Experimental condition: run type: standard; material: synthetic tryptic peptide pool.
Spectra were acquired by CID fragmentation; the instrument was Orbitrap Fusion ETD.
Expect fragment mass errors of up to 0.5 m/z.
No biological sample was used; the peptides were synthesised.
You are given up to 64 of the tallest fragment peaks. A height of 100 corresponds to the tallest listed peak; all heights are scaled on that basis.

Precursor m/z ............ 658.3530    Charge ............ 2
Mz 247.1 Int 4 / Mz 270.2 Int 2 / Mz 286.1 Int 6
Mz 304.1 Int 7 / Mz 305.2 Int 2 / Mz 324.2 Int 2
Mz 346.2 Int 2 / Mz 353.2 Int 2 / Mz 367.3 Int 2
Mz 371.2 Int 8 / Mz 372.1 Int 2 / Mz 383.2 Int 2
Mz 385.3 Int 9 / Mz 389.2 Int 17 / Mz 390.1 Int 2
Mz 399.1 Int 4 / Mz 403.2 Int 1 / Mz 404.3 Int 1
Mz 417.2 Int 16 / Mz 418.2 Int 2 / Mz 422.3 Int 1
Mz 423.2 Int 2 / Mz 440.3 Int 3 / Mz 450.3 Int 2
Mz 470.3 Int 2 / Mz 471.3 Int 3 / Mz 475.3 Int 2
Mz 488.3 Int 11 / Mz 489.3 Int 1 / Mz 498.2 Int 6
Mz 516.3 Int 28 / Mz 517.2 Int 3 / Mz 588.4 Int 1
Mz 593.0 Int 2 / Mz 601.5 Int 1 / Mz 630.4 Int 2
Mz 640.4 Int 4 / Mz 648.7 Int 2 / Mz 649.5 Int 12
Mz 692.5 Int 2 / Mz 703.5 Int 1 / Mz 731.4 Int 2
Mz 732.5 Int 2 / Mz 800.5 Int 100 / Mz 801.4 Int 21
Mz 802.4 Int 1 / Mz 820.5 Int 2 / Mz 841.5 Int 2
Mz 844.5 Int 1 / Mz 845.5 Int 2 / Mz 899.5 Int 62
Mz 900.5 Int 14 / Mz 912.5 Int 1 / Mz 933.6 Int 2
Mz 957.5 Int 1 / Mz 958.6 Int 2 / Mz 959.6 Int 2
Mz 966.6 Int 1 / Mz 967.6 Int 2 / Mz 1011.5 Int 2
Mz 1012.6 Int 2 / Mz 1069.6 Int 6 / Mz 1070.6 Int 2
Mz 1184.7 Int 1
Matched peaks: 247.1 [b2], 286.1 [b3-H2O], 304.1 [b3], 305.2 [y3], 389.2 [a4], 399.1 [b4-H2O], 417.2 [b4], 418.2 [b4 13C], 488.3 [a5], 498.2 [b5-H2O], 516.3 [b5], 517.2 [b5 13C], 649.5 [p-H2O++], 800.5 [y8], 801.4 [y8 13C], 899.5 [y9], 900.5 [y9 13C], 1069.6 [y11], 1070.6 [y11 13C]
Match: MDGIVPDIAVGTK (confidence 99%)
Cleavages seen: 5 of 12
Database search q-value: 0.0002
Order not fixed by the main ion series: M1-D2, P6-V10, G11-K13